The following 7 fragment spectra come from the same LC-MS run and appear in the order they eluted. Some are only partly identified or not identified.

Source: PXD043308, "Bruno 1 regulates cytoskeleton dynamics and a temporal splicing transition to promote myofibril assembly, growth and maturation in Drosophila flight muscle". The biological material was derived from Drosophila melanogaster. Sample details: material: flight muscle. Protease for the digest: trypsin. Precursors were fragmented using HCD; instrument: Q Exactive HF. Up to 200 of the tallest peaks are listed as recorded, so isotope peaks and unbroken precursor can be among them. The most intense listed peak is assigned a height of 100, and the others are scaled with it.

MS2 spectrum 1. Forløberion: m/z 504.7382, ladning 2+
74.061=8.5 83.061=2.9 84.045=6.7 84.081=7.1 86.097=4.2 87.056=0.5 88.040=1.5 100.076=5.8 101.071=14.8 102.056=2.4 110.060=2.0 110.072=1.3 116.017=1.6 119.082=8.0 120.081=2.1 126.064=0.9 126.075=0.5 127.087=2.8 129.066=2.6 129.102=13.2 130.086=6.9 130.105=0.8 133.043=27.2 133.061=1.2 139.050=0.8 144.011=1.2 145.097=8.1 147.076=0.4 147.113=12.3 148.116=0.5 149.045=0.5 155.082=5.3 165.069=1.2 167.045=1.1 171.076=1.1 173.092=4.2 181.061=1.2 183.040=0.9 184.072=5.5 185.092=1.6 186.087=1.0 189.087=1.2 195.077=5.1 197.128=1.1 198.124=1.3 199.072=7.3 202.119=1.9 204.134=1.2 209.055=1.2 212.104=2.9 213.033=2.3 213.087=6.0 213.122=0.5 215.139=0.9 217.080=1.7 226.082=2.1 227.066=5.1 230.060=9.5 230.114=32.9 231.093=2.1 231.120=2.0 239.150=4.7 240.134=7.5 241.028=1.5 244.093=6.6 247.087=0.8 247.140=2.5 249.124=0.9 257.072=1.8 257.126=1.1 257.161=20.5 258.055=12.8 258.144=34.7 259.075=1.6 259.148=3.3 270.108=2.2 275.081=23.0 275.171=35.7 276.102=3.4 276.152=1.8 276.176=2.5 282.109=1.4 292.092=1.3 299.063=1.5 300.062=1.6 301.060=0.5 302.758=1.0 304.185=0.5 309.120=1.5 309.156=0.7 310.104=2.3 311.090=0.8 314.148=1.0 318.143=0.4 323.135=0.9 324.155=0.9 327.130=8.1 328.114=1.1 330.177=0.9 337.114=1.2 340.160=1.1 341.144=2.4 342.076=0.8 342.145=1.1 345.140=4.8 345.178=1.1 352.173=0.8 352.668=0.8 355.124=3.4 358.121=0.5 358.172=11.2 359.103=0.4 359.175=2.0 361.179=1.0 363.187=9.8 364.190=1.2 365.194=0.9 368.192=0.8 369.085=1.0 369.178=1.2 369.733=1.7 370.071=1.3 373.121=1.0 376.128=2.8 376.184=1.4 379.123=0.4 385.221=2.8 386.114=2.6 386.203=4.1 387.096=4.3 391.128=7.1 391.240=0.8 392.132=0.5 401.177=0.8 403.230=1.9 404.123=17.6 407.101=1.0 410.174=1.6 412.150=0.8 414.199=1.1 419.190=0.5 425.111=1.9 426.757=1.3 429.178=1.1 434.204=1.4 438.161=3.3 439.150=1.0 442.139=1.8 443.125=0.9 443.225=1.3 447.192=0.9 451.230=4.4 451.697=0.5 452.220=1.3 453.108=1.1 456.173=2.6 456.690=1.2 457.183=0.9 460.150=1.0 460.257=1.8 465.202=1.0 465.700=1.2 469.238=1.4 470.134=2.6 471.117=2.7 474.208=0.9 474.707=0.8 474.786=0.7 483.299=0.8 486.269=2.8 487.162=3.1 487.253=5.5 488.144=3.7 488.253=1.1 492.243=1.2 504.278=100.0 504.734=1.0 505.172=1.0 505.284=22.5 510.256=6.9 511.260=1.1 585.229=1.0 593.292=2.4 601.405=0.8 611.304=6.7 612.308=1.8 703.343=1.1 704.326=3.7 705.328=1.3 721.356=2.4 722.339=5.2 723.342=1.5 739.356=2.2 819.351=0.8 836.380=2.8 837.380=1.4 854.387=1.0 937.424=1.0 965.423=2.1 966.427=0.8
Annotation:
74.061,Imm-T
84.045,Imm-E-H2O
84.081,Imm-K-NH3
101.071,Imm-Q
102.056,Imm-E
120.081,Imm-F
129.102,y1-H2O
130.086,y1-NH3
130.105,y1-H2O isotope
145.097,a2
147.113,y1
148.116,y1 isotope
155.082,b2-H2O
173.092,b2
258.144,y2-H2O
259.148,y2-H2O isotope
270.108,b3
276.152,y2
309.120,internal-TD(-18.01)Q-H2O
327.130,internal-TD(-18.01)Q
345.178,y3-H2O
361.179,y6-H2O++
363.187,y3
364.190,y3 isotope
492.243,y4-H2O
504.734,parent++
510.256,y4
511.260,y4 isotope
593.292,y5-H2O
611.304,y5
612.308,y5 isotope
721.356,y6-H2O
722.339,y6-NH3
723.342,y6-NH3 isotope
739.356,y6
819.351,y7-NH3
836.380,y7
837.380,y7 isotope
937.424,y8
Proposed sequence: ATD(-18.01)QTFSEK
Posterior probability: 0.90
Error: +5.8 ppm
Intensity explained: 25%
Observed mass: 1007.462 Da

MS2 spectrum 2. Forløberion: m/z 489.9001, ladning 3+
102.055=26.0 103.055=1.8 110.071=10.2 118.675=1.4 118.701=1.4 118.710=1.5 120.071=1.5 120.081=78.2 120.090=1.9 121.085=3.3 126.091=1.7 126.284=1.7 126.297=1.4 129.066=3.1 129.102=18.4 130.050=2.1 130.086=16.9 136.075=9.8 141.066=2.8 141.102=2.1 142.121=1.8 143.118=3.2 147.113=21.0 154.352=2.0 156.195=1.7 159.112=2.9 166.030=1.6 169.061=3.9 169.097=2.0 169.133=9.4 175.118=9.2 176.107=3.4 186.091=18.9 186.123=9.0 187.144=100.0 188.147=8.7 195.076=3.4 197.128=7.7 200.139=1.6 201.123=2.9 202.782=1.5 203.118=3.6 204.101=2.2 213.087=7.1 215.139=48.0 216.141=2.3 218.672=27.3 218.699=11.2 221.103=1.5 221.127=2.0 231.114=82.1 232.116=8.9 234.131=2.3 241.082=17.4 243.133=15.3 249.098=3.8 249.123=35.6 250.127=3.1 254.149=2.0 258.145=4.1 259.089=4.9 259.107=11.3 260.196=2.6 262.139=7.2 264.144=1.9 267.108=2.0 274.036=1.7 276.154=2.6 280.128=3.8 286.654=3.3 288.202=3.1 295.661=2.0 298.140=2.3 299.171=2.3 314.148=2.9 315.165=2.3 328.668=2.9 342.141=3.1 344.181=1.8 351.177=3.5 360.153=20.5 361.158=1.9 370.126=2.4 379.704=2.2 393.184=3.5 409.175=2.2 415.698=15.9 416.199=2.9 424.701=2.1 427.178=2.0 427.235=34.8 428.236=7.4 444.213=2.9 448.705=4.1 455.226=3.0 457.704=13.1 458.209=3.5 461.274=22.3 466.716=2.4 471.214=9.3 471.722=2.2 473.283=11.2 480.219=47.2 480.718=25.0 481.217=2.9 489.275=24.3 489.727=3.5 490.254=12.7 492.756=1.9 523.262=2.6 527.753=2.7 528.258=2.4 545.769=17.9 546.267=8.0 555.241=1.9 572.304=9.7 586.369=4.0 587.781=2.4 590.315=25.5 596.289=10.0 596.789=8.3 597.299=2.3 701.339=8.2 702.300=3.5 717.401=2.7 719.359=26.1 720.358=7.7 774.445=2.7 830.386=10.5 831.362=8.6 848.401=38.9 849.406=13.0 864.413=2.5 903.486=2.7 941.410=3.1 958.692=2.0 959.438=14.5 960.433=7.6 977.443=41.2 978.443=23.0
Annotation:
102.055,a1
120.081,Imm-F
121.085,Imm-F isotope
129.102,y1-H2O
130.086,y1-NH3
147.113,y1
187.144,internal-TL-CO
188.147,internal-TL-CO isotope
197.128,internal-TL-H2O
215.139,internal-TL
216.141,internal-TL isotope
243.133,internal-LE
249.123,a2
250.127,a2 isotope
258.145,y2-H2O
259.107,b2-H2O
276.154,y2
286.654,y4-H2O++
295.661,y4++
315.165,internal-EK(+57.02)
344.181,internal-TLE
351.177,y5-H2O++
360.153,b3-H2O
361.158,b3-H2O isotope
415.698,y6-H2O++
416.199,y6-H2O++ isotope
424.701,y6++
444.213,internal-EEK(+57.02)
461.274,y3
480.219,y7-H2O++
480.718,y7-H2O++ isotope
481.217,y7-H2O++ 2nd isotope
545.769,y8++
546.267,y8++ isotope
572.304,y4-H2O
587.781,y9-NH3++
590.315,y4
596.289,y9++
596.789,y9++ isotope
701.339,y5-H2O
719.359,y5
720.358,y5 isotope
830.386,y6-H2O
848.401,y6
849.406,y6 isotope
959.438,y7-H2O
960.433,y7-H2O isotope
977.443,y7
978.443,y7 isotope
Proposed sequence: EFTLEEEEK(+57.02)EK
Posterior probability: 0.75
Observed mass: 1466.678 Da

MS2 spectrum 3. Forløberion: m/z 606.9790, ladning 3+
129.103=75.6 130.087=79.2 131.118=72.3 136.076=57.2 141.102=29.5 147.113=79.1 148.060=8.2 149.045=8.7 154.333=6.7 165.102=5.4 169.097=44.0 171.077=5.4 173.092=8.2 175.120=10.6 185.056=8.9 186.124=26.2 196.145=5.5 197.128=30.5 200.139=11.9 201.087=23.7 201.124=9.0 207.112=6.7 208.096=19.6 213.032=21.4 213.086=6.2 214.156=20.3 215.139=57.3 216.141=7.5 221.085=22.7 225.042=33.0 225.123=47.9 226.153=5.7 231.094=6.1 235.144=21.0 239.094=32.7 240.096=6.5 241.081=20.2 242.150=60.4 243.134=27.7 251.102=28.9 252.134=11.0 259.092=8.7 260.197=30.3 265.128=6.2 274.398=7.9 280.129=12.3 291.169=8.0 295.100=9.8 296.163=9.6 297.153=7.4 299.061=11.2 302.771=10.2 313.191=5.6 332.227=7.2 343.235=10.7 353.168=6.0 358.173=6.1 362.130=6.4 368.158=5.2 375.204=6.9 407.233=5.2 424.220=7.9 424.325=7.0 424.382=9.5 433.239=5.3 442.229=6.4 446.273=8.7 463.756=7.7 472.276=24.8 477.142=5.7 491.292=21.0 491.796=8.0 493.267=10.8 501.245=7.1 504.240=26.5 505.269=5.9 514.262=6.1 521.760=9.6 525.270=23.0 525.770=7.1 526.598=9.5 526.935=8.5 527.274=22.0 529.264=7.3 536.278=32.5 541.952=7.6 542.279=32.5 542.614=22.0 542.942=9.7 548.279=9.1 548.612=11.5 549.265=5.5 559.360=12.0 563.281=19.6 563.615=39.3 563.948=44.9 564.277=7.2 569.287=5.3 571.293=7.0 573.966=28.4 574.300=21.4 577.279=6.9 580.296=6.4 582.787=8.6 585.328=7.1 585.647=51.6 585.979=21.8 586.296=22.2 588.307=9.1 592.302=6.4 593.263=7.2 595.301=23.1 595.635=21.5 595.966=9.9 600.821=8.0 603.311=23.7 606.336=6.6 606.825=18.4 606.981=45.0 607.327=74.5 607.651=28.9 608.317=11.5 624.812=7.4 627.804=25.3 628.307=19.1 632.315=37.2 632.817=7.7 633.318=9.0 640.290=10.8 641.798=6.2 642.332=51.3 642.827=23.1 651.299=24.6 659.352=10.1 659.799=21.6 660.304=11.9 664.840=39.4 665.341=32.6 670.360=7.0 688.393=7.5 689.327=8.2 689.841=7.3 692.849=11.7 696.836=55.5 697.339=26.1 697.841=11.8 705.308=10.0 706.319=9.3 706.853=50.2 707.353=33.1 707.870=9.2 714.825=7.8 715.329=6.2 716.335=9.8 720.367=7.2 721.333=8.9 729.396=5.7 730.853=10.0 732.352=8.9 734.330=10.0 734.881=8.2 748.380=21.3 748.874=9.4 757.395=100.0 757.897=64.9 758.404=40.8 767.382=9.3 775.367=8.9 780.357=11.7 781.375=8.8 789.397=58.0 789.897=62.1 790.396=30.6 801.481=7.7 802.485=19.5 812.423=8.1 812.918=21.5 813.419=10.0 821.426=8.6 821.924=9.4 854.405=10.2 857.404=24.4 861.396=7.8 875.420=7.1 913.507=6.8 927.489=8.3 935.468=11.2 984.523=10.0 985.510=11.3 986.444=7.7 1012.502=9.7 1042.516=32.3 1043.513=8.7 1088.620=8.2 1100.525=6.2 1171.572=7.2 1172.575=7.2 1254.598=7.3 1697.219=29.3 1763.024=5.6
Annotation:
129.103,y1-H2O
130.087,y1-NH3
147.113,y1
214.156,a2
225.123,b2-NH3
242.150,b2
260.197,y2
343.235,y3-CH4SO
407.233,y3
463.756,b7++
472.276,y4-CH4SO
493.267,y8-CH4SO++
514.262,internal-DRLE
525.270,y8++
525.770,y8++ isotope
526.598,y12+++
526.935,y12+++ isotope
529.264,internal-K(+57.02)EVD
536.278,y4
569.287,y13+++
582.787,y9++
585.647,parent-CH4SO+++
585.979,parent-CH4SO+++ isotope
606.981,parent+++
632.315,y10++
632.817,y10++ isotope
633.318,y10++ 2nd isotope
642.332,b10++
651.299,y5
664.840,y11-CH4SO++
665.341,y11-CH4SO++ isotope
696.836,y11++
697.339,y11++ isotope
697.841,y11++ 2nd isotope
706.853,b11++
707.353,b11++ isotope
757.395,y12-CH4SO++
757.897,y12-CH4SO++ isotope
758.404,y12-CH4SO++ 2nd isotope
789.397,y12++
789.897,y12++ isotope
790.396,y12++ 2nd isotope
875.420,y7-H2O
Proposed sequence: LQK(+57.02)EVDRLEDEM(+15.99)IK
Posterior probability: 0.75
Observed mass: 1817.915 Da

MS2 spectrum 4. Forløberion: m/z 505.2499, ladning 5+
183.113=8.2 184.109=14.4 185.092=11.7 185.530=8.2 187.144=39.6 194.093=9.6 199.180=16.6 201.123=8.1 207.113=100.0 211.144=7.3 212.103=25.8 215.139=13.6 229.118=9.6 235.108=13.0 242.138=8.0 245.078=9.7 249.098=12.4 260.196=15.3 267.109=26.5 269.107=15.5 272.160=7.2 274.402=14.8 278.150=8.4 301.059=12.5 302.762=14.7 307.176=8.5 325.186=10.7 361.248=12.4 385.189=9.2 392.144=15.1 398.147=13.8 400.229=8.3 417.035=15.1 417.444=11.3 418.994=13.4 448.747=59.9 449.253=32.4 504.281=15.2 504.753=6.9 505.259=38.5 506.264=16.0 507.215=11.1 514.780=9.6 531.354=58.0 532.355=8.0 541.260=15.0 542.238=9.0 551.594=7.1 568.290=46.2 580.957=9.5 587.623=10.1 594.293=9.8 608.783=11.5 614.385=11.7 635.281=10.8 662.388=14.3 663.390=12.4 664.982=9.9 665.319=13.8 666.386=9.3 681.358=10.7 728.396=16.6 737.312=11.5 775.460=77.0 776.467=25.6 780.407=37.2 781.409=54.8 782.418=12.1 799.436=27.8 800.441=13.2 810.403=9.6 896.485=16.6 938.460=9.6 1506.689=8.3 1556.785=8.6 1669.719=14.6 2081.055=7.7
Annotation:
212.103,b2-H2O
260.196,y2
272.160,internal-GLT
325.186,b3-H2O
361.248,y3
398.147,internal-EHM
400.229,y7++
531.354,y5
532.355,y5 isotope
568.290,b5-H2O
608.783,b10-NH3++
662.388,y6
663.390,y6 isotope
664.982,y18+++
665.319,y18+++ isotope
681.358,b6-H2O
799.436,y7
800.441,y7 isotope
810.403,b7-H2O
Proposed sequence: QTLWGLEHMHEM(+15.99)GVGHMGLTIK isolated at M+1
Posterior probability: 0.55
Alternatives: QTLWGLEHM(+15.99)HEMGVGHMGLTIK isolated at M+1 (0.30)
The peaks do not settle the modification site.
Observed mass: 2521.213 Da (M+1 peak)

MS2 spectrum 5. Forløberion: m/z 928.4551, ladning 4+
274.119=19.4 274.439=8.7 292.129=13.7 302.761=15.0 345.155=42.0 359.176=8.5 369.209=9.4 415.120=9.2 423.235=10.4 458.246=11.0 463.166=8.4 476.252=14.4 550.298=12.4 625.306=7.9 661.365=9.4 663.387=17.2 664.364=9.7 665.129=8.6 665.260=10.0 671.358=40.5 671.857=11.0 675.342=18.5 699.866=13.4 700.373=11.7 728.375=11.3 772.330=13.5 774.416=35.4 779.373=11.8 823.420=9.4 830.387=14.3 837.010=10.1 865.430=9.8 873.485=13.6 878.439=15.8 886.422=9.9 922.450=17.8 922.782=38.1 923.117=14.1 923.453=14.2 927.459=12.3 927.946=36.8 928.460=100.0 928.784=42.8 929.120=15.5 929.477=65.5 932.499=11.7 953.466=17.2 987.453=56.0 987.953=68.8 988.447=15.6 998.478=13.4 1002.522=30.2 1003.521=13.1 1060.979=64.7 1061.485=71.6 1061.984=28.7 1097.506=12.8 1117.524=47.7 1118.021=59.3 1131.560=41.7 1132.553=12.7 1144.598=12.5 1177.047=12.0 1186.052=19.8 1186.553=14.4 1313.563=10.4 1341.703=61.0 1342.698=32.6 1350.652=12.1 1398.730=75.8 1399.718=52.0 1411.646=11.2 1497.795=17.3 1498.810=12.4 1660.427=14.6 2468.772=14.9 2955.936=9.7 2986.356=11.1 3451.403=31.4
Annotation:
274.119,b3-H2O
292.129,b3
345.155,b4-H2O
458.246,b5-H2O
476.252,b5
671.358,y11++
671.857,y11++ isotope
675.342,y5
699.866,y12++
700.373,y12++ isotope
774.416,y6
873.485,y7
928.460,parent++++
1002.522,y8
1003.521,y8 isotope
1131.560,y9
1341.703,y11
1342.698,y11 isotope
1398.730,y12
1497.795,y13
1498.810,y13 isotope
Proposed sequence: GFSAILAGDYDHLPEVAFYM(+15.99)VGPIEEVVEK(+57.02)ADR
Posterior probability: 0.35
Observed mass: 3709.791 Da

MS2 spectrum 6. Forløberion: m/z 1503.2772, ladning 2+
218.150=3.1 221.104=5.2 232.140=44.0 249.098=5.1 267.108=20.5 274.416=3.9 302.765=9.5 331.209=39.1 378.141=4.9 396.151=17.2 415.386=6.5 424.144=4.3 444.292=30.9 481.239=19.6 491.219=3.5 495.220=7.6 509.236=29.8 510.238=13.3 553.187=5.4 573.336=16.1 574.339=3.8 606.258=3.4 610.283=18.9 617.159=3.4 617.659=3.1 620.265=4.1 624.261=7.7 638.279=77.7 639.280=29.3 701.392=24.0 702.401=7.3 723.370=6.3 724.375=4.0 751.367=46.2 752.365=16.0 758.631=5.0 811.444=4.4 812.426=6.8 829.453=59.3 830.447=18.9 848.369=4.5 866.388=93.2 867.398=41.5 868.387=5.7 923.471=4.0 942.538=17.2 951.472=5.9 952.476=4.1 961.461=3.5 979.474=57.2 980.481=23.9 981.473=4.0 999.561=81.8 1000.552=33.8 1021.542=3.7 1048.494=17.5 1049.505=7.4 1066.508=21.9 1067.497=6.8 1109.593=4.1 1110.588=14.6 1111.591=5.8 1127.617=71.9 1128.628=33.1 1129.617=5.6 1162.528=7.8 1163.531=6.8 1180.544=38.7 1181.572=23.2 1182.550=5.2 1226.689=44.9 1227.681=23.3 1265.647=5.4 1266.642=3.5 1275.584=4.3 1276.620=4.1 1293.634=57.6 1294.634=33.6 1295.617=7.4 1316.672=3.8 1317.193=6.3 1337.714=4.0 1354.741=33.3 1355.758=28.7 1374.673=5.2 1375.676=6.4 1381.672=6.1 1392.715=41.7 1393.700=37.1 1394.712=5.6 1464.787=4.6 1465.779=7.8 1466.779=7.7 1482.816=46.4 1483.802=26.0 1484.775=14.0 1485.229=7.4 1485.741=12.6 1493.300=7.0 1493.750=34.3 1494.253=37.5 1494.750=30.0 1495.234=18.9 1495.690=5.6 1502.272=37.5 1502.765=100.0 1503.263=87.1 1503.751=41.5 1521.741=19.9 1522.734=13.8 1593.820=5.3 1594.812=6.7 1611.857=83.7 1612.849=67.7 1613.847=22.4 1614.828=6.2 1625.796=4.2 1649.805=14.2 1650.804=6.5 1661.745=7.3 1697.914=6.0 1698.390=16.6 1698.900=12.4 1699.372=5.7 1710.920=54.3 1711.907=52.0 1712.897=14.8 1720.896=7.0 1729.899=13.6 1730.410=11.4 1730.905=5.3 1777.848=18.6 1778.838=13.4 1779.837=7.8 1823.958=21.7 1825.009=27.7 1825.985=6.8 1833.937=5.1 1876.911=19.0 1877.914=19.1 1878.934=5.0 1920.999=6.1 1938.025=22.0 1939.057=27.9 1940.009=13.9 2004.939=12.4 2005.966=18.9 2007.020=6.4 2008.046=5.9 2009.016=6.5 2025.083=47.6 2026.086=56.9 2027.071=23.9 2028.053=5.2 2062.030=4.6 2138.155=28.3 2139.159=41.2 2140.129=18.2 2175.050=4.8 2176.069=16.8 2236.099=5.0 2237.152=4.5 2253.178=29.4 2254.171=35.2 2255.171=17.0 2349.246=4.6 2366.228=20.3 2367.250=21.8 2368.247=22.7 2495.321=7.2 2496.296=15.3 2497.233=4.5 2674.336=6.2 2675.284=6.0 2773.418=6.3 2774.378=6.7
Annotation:
232.140,y2
249.098,internal-EH-H2O
267.108,internal-EH
331.209,y3
378.141,internal-EEH-H2O
396.151,internal-EEH
444.292,y4
481.239,a4
491.219,b4-H2O
495.220,internal-HELD
509.236,b4
510.238,b4 isotope
573.336,y5
574.339,y5 isotope
610.283,a5
620.265,b5-H2O
638.279,b5
639.280,b5 isotope
701.392,y6
702.401,y6 isotope
723.370,a6
724.375,a6 isotope
751.367,b6
752.365,b6 isotope
811.444,y7-H2O
812.426,y7-NH3
829.453,y7
848.369,b7-H2O
866.388,b7
867.398,b7 isotope
942.538,y8
961.461,b8-H2O
979.474,b8
980.481,b8 isotope
999.561,y9
1048.494,b9-H2O
1049.505,b9-H2O isotope
1066.508,b9
1109.593,y10-H2O
1110.588,y10-NH3
1111.591,y10-NH3 isotope
1127.617,y10
1128.628,y10 isotope
1162.528,b10-H2O
1163.531,b10-H2O isotope
1180.544,b10
1226.689,y11
1276.620,b11-NH3
1293.634,b11
1294.634,b11 isotope
1316.672,y23++
1337.714,y12-NH3
1354.741,y12
1374.673,b12-H2O
1375.676,b12-NH3
1392.715,b12
1464.787,y13-H2O
1465.779,y13-NH3
1466.779,y13-NH3 isotope
1482.816,y13
1493.750,parent-NH3++
1494.253,parent-NH3++ isotope
1494.750,parent-NH3++ 2nd isotope
1502.272,parent++
1502.765,parent++ isotope
1503.263,parent++ 2nd isotope
1521.741,b13
1522.734,b13 isotope
1593.820,y14-H2O
1594.812,y14-NH3
1611.857,y14
1612.849,y14 isotope
1613.847,y14 2nd isotope
1649.805,b14
1650.804,b14 isotope
1710.920,y15
1777.848,b15
1778.838,b15 isotope
1779.837,b15 2nd isotope
1876.911,b16
1877.914,b16 isotope
1920.999,y17-NH3
1938.025,y17
2025.083,y18
2026.086,y18 isotope
2062.030,b18
2138.155,y19
2139.159,y19 isotope
2253.178,y20
2254.171,y20 isotope
2255.171,y20 2nd isotope
2349.246,y21-NH3
2495.321,y22
Proposed sequence: IEEHELDLSNLVEQQVQGIQQEIVGR isolated at M+2
Posterior probability: 0.99
Intensity explained: 72%
Observed mass: 3004.540 Da (M+2 peak)

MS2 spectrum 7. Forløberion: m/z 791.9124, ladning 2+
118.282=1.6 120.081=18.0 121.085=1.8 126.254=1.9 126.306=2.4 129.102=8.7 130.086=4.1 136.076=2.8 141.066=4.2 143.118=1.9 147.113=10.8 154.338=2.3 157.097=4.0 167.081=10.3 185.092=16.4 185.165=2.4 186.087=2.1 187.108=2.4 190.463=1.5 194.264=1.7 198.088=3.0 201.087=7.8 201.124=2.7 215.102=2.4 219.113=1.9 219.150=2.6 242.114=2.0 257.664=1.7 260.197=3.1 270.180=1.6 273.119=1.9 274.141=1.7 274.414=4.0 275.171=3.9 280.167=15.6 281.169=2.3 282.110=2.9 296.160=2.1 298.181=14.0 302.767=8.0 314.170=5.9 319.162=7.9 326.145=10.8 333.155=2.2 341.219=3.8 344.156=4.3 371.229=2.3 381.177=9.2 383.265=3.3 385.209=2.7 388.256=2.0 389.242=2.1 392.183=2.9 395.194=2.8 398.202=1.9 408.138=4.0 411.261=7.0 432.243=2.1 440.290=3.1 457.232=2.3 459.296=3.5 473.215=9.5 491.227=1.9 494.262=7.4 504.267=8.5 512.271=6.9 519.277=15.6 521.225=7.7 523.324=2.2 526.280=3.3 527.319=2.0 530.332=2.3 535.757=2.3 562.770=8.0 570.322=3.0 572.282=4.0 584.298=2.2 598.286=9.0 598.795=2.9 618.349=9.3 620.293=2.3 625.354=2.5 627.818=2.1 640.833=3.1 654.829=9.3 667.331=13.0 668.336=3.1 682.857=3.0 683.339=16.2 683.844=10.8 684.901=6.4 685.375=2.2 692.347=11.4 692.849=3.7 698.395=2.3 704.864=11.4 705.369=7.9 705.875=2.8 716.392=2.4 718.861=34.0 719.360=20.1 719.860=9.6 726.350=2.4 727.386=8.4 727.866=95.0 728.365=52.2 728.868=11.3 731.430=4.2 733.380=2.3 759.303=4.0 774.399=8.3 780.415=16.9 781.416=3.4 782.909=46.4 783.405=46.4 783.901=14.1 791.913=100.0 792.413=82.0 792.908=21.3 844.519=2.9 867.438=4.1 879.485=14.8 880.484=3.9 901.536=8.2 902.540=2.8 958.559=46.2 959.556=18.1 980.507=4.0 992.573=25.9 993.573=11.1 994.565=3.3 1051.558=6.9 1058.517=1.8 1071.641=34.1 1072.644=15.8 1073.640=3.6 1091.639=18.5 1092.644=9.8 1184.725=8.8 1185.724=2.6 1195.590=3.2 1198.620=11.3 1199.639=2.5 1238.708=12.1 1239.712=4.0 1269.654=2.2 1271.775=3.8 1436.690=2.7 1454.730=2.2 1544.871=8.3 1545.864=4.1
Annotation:
120.081,Imm-F
121.085,Imm-F isotope
129.102,y1-H2O
130.086,y1-NH3
147.113,y1
201.087,b2
201.124,y2-NH3
275.171,y3
296.160,b3-H2O
314.170,b3
371.229,y4-NH3
385.209,b4
388.256,y4
459.296,y5
526.280,y10++
570.322,y6-NH3
682.857,y13-H2O++
698.395,b7-H2O
716.392,b7
727.386,y14++
782.909,parent-H2O++
783.405,parent-H2O++ isotope
783.901,parent-H2O++ 2nd isotope
791.913,parent++
792.413,parent++ isotope
792.908,parent++ 2nd isotope
867.438,y8
980.507,y9
1051.558,y10
1195.590,b11
1198.620,y11
1269.654,y12
1436.690,b14
Proposed sequence: EALAFAILEQALGAK with a calcium ion in place of two protons (+37.947 Da) (unlocalised)
Posterior probability: 0.75
Observed mass: 1581.810 Da